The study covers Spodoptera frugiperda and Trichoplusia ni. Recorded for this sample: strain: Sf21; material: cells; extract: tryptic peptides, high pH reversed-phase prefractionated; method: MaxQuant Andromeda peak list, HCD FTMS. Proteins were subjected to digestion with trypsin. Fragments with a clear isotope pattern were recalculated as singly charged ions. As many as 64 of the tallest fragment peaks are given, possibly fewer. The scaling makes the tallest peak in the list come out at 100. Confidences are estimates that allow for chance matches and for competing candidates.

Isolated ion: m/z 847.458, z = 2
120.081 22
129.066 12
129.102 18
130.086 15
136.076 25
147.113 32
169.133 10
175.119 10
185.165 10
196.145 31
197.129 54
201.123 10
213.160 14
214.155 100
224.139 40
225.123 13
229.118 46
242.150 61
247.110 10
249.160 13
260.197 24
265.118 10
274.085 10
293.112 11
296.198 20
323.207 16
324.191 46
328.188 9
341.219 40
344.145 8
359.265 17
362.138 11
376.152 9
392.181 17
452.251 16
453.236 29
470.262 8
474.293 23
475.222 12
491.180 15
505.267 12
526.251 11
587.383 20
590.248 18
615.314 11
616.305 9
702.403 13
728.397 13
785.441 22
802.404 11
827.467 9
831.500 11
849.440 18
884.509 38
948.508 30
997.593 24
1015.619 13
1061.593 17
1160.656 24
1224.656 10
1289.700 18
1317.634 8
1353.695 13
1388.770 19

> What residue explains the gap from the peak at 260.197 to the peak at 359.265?
Here the gap is 99.068, a match for valine (V) with its residue mass of 99.068.

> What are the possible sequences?
QLVEYIVM[+15.9949]DIDVLK
Confidence: secure

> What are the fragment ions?
y1-H2O	129.102
y1-NH3	130.086
immonium Y	136.076
y1	147.113
LV-CO internal	185.165
VE-CO internal	201.123
LV internal	213.160
a2	214.155
b2-H2O	224.139
b2-NH3	225.123
VE internal	229.118
b2	242.150
VM[+15.9949] internal	247.110
y2	260.197
EY-CO internal	265.118
EY internal	293.112
b3-H2O	323.207
b3-NH3	324.191
IDV internal	328.188
b3	341.219
DID internal	344.145
y3	359.265
VM[+15.9949]D internal	362.138
M[+15.9949]DI internal	376.152
VEY internal	392.181
b4-H2O	452.251
b4-NH3	453.236
b4	470.262
y4	474.293
IVM[+15.9949]D internal	475.222
M[+15.9949]DID internal	491.180
LVEY internal	505.267
b5-H2O	615.314
y6	702.403
b6-H2O	728.397
y7-CH4SO	785.441
b7-H2O	827.467
y7	849.440
y8-CH4SO	884.509
y8	948.508
y9-CH4SO	997.593
y9	1061.593
y10-CH4SO	1160.656
y10	1224.656
y11-CH4SO	1289.700
b11-H2O	1317.634
y11	1353.695
y12-CH4SO	1388.770

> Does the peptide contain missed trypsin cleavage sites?
No.

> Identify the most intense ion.
Assignment for m/z 214.155: a2, i.e. the first 2 residues (QL), charge 1+, minus CO.

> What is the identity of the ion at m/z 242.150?
Ion: b2. m/z: 242.150. Corresponds to the first 2 residues (QL), charge 1+.